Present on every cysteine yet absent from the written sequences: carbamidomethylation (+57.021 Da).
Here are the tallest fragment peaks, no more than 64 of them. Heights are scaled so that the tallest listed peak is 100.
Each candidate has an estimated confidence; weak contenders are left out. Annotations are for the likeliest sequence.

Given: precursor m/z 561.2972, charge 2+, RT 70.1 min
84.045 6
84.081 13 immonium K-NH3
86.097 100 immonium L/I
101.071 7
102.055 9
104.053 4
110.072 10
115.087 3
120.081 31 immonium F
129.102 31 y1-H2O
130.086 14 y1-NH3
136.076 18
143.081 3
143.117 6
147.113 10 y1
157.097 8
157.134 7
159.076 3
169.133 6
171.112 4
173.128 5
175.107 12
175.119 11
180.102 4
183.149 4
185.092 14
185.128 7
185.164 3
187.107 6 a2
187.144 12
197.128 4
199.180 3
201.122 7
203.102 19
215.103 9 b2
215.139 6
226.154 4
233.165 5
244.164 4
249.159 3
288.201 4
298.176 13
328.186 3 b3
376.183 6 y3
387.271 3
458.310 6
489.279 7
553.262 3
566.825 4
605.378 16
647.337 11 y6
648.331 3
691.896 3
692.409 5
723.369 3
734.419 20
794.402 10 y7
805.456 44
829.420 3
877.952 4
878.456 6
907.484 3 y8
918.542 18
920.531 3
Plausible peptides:
  VDIFSAINDK (almost certain)
Backbone bonds with an ion: 5 of 9
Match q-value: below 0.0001
Organism: Nasonia vitripennis
Order not shown by the fragments: V1-D2, S5-I7, N8-D9
Looks chimeric with: TTIAEFAVLR [z=2] - y1 175.119, b2 203.102, y2 288.201, y3 387.271, y4 458.310, y5 605.378, y6 734.419, y7 805.456, y8 918.542

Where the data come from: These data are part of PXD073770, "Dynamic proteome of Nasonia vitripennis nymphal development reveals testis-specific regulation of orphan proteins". Sample organism: Nasonia vitripennis. The protein sample was treated with trypsin for digestion. Instrument used: Q Exactive HF.